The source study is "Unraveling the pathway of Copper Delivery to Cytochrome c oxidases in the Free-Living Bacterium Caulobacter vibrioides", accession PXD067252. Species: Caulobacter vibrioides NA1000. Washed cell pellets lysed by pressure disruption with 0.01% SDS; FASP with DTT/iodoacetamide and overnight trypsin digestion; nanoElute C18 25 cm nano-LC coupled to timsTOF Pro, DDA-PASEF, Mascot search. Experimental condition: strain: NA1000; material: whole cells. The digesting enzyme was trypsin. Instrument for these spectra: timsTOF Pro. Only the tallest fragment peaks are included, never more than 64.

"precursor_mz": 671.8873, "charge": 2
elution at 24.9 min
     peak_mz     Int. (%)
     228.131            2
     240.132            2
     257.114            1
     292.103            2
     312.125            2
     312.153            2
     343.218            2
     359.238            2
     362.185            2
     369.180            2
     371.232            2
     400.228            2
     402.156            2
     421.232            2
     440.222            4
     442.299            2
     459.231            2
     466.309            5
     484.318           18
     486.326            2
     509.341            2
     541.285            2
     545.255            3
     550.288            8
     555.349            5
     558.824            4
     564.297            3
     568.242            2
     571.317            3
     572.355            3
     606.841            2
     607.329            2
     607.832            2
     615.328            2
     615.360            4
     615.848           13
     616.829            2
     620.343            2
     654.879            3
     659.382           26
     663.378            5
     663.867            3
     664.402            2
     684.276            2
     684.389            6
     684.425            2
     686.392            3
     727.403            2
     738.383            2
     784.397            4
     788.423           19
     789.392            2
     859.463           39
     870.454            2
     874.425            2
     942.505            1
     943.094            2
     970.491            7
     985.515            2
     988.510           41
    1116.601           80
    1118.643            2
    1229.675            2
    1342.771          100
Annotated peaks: y3 +AIR 359.238; y5 +NV 572.355; y6 +S 659.382; y7 +E 788.423; y8 +A 859.463; y9 +E 988.510; y10 +K 1116.601; y11 +L 1229.675; b4 484.318; b5 +A 555.349; b6 +E 684.389; y8-18^2 421.232; y9-18 970.491; y10-17^2 550.288; y11-17^2 606.841; b4-18 466.309; p-17^2 663.378; p 1342.771
Likeliest peptide: LLKEAESNVAIR
Est. probability: 0.99
Could also be: none
PTMs: none
Formula: C58H103N17O19
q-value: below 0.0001
From protein: Large ribosomal subunit assembly factor BipA (bipA, A0A0H3C6J8)
Protein positions: 341-352
Organism: Caulobacter vibrioides
Order taken from the database: N8-V9, A10-R12